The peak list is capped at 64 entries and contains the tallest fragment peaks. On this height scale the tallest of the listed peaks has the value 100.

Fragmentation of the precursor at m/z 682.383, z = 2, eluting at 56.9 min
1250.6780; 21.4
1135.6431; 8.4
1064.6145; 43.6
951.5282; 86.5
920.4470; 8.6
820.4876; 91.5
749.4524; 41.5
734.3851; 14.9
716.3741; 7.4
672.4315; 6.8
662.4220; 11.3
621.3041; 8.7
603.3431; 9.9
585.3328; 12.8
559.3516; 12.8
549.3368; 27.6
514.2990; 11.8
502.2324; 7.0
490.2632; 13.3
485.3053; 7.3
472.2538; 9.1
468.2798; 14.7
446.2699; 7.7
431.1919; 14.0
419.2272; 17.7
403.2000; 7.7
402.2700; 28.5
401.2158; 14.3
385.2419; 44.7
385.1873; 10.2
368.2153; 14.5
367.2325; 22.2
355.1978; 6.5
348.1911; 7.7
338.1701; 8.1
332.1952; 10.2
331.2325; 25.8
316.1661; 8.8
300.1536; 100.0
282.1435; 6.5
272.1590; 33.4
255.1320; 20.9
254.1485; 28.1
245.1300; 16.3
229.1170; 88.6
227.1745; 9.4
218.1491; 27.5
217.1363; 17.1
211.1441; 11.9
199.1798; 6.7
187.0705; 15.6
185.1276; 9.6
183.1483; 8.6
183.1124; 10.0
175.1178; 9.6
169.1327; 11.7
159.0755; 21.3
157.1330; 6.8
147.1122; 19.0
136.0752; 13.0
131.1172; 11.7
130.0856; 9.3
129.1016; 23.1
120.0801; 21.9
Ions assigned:
120.08,Imm-F
129.10,y1-H2O
130.09,y1-NH3
147.11,y1
157.13,int AL-CO
159.08,int AS
185.13,int AL
187.07,int N[Deamidated]A
217.14,int LM-CO
218.15,y2
229.12,b2
245.13,int LM
272.16,a3
282.14,b3-H2O
300.15,b3
316.17,int ALM
331.23,y3
332.20,int LFA
348.19,int SLF
385.24,y4-NH3
402.27,y4
403.20,int LMAS
419.23,int ASLF
431.19,int N[Deamidated]ALM
549.34,y5
662.42,y6
749.45,y7
820.49,y8
951.53,y9
1064.61,y10
1135.64,y11
1250.68,y12
Candidate: LN[Deamidated]ALMASLFALAK (confidence 99%)
Mods: deamidation on N2
Calculated monoisotopic mass: 1362.7581 Da
Intensity explained: 71%
Bonds covered: 12 of 12

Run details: Peptides were produced with trypsin as the protease. The instrument in this experiment was Orbitrap Exploris 480; ions were fragmented by HCD.